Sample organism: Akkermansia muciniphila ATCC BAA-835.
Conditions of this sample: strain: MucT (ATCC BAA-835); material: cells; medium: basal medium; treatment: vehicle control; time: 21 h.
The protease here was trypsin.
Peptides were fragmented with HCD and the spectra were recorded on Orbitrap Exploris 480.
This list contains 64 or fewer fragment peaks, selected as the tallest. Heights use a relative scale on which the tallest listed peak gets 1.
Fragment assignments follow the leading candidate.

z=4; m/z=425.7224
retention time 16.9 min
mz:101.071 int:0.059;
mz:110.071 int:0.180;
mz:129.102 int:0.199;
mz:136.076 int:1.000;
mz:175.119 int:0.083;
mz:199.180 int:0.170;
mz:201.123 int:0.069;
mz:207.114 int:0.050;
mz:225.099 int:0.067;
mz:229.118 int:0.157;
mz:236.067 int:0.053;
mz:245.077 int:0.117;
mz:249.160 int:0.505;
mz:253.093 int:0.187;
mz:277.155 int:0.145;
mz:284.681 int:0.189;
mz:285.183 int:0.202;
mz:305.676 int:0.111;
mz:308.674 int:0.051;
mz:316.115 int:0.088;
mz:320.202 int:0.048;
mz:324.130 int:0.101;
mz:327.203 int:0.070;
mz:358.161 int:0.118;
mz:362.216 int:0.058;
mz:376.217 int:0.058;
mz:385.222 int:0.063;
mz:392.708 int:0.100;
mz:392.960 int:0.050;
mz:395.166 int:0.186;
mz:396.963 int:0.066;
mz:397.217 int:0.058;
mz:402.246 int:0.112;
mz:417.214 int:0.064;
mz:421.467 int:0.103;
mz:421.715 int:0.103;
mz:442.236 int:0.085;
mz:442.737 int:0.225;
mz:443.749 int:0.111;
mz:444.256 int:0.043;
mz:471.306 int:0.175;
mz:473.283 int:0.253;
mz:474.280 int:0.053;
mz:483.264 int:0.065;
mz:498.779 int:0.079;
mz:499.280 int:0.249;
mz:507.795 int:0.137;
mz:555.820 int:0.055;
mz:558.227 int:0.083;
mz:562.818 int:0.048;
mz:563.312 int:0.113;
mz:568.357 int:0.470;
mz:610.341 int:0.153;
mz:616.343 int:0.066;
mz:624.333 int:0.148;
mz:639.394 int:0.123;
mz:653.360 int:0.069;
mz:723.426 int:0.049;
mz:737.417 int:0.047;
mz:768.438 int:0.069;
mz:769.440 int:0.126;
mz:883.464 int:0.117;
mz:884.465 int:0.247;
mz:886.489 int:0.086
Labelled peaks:
m/z 175.119: y(1)
m/z 402.246: y(3)
m/z 473.283: y(4)
m/z 610.341: y(5)
m/z 305.676: y(5) 2+
m/z 723.426: y(6)
m/z 362.216: y(6) 2+
m/z 886.489: y(7)
m/z 443.749: y(7) 2+
m/z 507.795: y(8) 2+
m/z 653.360: y(10) 2+
m/z 483.264: y(12) 3+
m/z 396.963: y(13) 4+
m/z 253.093: b(2)
m/z 324.130: b(3)
m/z 395.166: b(4)
m/z 558.227: b(5)
m/z 385.222: y(3)-NH3
m/z 499.280: y(8)-NH3 2+
m/z 563.312: y(9)-NH3 2+
m/z 225.099: a(2)
m/z 421.467: p-NH3 4+
m/z 101.071: immonium Q
m/z 110.071: immonium H
m/z 136.076: immonium Y
m/z 397.217: y(13) 4+ M+1
m/z 421.715: p-NH3 4+ M+1
Interpretation: DHAAYQKYLHAQVR (0.99)
Calculated mass: 1698.8590 Da | Mass error: +0.9 ppm | Bonds covered: 12 of 13 | Protein: alpha-L-fucosidase (Amuc_0010, B2UL68) | Residues: 251-264 | Protein's organism: Akkermansia muciniphila | Precursor neutral mass: 1698.860 Da | Residues whose order the peaks leave open: Q12-V13
Probably mixed in: YLIDEAPPAKR, 3+, precursor 424.90. Ions: b(2) 277.155, y(4) 471.306, y(5) 568.357, y(6) 639.394, y(7) 768.438, y(8) 883.464